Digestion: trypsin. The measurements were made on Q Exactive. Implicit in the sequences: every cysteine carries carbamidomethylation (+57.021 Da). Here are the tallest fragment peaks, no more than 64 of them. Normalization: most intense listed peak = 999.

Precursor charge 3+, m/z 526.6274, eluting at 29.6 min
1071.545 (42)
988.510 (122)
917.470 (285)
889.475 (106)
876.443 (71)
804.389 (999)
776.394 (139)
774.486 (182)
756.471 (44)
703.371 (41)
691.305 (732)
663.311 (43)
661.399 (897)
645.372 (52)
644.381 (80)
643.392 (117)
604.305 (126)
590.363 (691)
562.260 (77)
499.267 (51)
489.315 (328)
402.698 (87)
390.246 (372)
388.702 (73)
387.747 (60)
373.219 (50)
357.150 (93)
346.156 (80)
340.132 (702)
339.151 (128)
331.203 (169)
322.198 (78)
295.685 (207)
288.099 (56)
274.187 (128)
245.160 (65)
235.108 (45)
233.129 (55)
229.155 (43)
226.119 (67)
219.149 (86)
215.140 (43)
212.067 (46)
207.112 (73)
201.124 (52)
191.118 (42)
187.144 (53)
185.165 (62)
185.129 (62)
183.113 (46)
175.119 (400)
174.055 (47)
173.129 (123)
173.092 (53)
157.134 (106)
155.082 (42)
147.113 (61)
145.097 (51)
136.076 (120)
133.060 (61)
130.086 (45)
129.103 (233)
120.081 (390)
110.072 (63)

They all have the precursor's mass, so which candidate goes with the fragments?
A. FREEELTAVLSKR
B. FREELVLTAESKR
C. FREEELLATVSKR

Option C.

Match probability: 99%
Peak labels: b6 = 804.389; y6 = 661.399; b5 = 691.305; y5 = 590.363; y1 = 175.119; immonium F = 120.081; y3 = 390.246; y4 = 489.315; b7 = 917.470; y5^2 = 295.685; y7 = 774.486; y6^2 = 331.203; a6 = 776.394; int(TV-28) = 173.129; b8 = 988.510; y6-18 = 643.392; int(LA-28) = 157.134; a7 = 889.475; b6^2 = 402.698; b5^2 = 346.156; y6-18^2 = 322.198; b4 = 562.260; y4^2 = 245.160; int(LA) = 185.129; y7^2 = 387.747; int(AT) = 173.092; int(TV) = 201.124; int(AT-28) = 145.097; y3-17 = 373.219; int(TV-18) = 183.113; y7-18 = 756.471; a5 = 663.311; b9-18 = 1071.545; int(AT-18) = 155.082